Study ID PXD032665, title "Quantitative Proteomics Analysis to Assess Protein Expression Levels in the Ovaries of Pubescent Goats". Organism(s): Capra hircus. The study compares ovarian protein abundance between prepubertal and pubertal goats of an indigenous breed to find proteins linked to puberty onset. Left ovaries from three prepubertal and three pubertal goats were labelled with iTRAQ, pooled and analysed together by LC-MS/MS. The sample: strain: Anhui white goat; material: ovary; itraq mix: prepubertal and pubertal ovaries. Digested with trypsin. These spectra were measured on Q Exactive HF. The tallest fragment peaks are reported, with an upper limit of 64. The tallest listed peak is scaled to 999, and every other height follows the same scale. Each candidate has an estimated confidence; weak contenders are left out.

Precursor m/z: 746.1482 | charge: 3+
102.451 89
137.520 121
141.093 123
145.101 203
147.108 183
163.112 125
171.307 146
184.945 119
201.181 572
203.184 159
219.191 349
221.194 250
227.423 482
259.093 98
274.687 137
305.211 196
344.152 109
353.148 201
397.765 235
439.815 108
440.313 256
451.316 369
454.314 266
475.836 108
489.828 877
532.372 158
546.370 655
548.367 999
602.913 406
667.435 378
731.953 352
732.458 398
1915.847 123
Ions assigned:
EE internal: 259.093
y2 2+: 274.687
tag ion: 305.211
b2 2+: 397.765
y1: 451.316
b3 2+: 454.314
b4 2+: 489.828
b5 2+: 546.370
y2: 548.367
b6 2+: 602.913
b7 2+: 667.435
b8 2+: 731.953
b8 2+ isotope: 732.458
Best hit: [iTRAQ8plex]-K[iTRAQ8plex]GLALLEELLPK[iTRAQ8plex] (firm, 99%)
Modified residues: an iTRAQ 8-plex tag on the N-terminus, an iTRAQ 8-plex tag on K1 and an iTRAQ 8-plex tag on K12
Mass error: -4.8 ppm
Explained intensity: 57%
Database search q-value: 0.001